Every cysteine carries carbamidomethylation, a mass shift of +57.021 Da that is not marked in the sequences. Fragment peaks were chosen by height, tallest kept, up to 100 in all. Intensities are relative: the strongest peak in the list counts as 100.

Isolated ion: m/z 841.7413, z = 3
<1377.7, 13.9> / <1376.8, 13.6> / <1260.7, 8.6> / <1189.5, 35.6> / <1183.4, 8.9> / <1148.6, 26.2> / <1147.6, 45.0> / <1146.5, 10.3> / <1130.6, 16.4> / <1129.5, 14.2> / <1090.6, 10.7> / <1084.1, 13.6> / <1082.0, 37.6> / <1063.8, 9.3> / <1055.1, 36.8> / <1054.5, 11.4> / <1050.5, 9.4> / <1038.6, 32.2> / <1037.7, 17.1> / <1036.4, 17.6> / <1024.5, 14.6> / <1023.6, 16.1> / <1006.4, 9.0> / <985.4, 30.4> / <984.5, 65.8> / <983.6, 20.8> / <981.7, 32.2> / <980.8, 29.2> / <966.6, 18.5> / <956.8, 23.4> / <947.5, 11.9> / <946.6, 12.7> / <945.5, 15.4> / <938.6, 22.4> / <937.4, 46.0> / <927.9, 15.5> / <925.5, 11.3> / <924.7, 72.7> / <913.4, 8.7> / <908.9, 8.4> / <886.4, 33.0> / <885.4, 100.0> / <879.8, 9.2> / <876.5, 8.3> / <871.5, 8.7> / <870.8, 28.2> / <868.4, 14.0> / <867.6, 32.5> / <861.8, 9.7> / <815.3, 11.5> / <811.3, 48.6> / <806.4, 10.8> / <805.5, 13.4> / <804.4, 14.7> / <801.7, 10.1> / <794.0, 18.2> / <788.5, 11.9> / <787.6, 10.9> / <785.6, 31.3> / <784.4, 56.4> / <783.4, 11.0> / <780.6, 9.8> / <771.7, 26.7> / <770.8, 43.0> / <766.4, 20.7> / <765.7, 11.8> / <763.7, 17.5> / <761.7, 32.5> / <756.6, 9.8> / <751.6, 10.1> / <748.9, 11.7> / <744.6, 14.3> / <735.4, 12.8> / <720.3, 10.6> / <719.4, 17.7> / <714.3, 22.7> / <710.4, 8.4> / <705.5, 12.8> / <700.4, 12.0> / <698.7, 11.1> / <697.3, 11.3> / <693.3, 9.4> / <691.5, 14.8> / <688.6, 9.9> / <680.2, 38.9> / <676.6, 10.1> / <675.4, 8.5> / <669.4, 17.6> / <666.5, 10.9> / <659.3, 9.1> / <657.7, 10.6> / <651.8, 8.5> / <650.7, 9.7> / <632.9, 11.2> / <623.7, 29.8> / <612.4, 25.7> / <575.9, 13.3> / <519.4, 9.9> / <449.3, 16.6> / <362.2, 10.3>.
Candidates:
1. RSAGEAFIICGTLYVTN(deam)GYSGGTK (90%)
PTMs: deamidation on N17 | Mass error: -3.6 ppm | Neutral mass: 2522.202 Da | Residues the ladder does not order: R1-F7, C10-T12, G21-T23
Assigned peaks: 362.2 (y4) | 449.3 (y5) | 612.4 (y6) | 669.4 (y7) | 784.4 (y8) | 885.4 (y9) | 984.5 (y10) | 1147.6 (y11) | 1260.7 (y12) | 719.4 (b7) | 945.5 (b9) | 1376.8 (b13) | 770.8 (b14²⁺) | 956.8 (b18²⁺) | 1082.0 (b20²⁺) | 1189.5 (b23²⁺) | 766.4 (y8-H2O) | 804.4 (a8) | 1129.5 (y11-H2O or b22-H2O²⁺) | 720.3 (b7 M+1) | 886.4 (y9 M+1) | 985.4 (y10 M+1) | 1148.6 (y11 M+1) | 1377.7 (b13 M+1)

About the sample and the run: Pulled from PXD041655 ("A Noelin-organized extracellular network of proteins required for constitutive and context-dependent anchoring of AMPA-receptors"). Species listed for the study: Mus musculus and Rattus norvegicus. Sample details: method: Orbitrap Elite, nanoLC-MS/MS, CID top-10, positive; genotype: wild type; treatment: affinity purification with anti-His-tag antibody. The protein sample was treated with trypsin for digestion. Fragmentation mode: CID. Low-resolution MS/MS; allow 0.5 m/z on fragment masses.